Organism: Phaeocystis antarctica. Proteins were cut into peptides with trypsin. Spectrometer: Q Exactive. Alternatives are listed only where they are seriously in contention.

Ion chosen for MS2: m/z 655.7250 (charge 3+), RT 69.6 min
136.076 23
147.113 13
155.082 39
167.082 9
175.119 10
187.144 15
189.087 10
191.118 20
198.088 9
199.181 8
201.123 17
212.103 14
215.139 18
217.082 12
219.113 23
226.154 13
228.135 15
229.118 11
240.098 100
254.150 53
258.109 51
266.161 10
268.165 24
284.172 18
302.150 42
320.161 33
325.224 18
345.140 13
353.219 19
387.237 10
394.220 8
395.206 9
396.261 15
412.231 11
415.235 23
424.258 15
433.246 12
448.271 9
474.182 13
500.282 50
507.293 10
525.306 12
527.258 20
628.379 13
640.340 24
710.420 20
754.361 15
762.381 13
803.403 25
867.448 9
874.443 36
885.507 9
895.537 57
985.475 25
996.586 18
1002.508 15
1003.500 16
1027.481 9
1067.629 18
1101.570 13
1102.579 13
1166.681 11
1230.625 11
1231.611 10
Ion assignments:
* 147.11 = y1+
* 191.12 = a2+
* 219.11 = b2+
* 254.15 = int. PGV
* 268.17 = int. IPG
* 302.15 = b3-H2O+
* 320.16 = b3+
* 325.22 = int. VKP
* 353.22 = int. PGVV
* 396.26 = int. PAVK
* 415.24 = b4-H2O+
* 424.26 = int. PGVVA
* 433.25 = b4+
* 448.27 = y8++
* 500.28 = y4+
* 525.31 = y10-H2O++
* 628.38 = y5+
* 710.42 = y14++
* 895.54 = y8+
* 996.59 = y9+
* 1067.63 = y10+
* 1166.68 = y11+
Interpretation: FATLIPGVVATPAVKPQQK
P(correct): 0.99
Not ruled out: -
Mods: none | Error: +3.7 ppm | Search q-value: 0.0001 | Protein: Uncharacterized protein (PANT1444_LOCUS19509, A0A7S0I1X1) | Organism: Phaeocystis antarctica | Order taken from the database: F1-A2, P6-V8, P12-V14, P16-Q18